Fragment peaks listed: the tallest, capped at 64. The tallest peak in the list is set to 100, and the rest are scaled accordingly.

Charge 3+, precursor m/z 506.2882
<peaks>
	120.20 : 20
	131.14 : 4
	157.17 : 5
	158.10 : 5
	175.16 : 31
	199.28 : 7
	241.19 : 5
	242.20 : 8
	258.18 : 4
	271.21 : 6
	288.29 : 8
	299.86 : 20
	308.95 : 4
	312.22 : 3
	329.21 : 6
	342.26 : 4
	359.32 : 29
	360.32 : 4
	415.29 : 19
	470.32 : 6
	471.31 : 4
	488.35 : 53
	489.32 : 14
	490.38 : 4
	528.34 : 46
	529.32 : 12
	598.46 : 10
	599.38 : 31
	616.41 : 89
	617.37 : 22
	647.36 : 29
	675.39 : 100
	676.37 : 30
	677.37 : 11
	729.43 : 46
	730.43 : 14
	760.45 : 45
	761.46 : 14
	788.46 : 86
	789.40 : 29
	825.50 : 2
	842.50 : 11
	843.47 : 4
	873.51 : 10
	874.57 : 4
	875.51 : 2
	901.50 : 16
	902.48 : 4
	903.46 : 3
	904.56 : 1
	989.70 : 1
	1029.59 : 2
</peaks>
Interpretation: REELFLLQEALR
Assignment confidence: almost certain
Close rivals: none close
Elemental formula: C68H113N19O20; Intensity explained: 84%; Backbone bonds with an ion: 9 of 11; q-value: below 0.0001; Protein's organism: Mus musculus; Observed mass: 1515.843 Da; Order taken from the database: R1-E3
Marked peaks: 120.20 (immonium F) | 157.17 (y1-H2O+) | 158.10 (y1-NH3+) | 175.16 (y1+) | 258.18 (a2+) | 271.21 (y2-NH3+) | 288.29 (y2+) | 308.95 (y5++) | 342.26 (y3-NH3+) | 359.32 (y3+) | 360.32 (y3+ 13C) | 415.29 (b3+) | 470.32 (y4-H2O+) | 488.35 (y4+) | 489.32 (y4+ 13C) | 528.34 (b4+) | 529.32 (b4+ 13C) | 598.46 (y5-H2O+) | 599.38 (y5-NH3+) | 616.41 (y5+) | 617.37 (y5+ 13C) | 647.36 (a5+) | 675.39 (b5+) | 676.37 (b5+ 13C) | 729.43 (y6+) | 730.43 (y6+ 13C) | 788.46 (b6+) | 789.40 (b6+ 13C) | 825.50 (y7-NH3+) | 842.50 (y7+) | 843.47 (y7+ 13C) | 901.50 (b7+) | 902.48 (b7+ 13C) | 989.70 (y8+) | 1029.59 (b8+)

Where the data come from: This one is from Mus musculus. The study maps proteins that bind the glutamate receptor delta-1 (GluD1) at developing synapses, to explain how it organises inhibitory synapses. GluD1 was immunoprecipitated from synaptic membrane fractions of postnatal day 15 mouse brains in three independent replicates, each compared with a control pull-down using total rabbit IgG. Conditions of this sample: strain: Swiss; material: brain synaptic membrane fraction; time: postnatal day 15; extract: immunoprecipitation, on-bead tryptic digest. The peptides result from digestion with trypsin. Instrument: Orbitrap Fusion Lumos; fragmentation: HCD. Expect fragment mass errors of up to 0.5 m/z.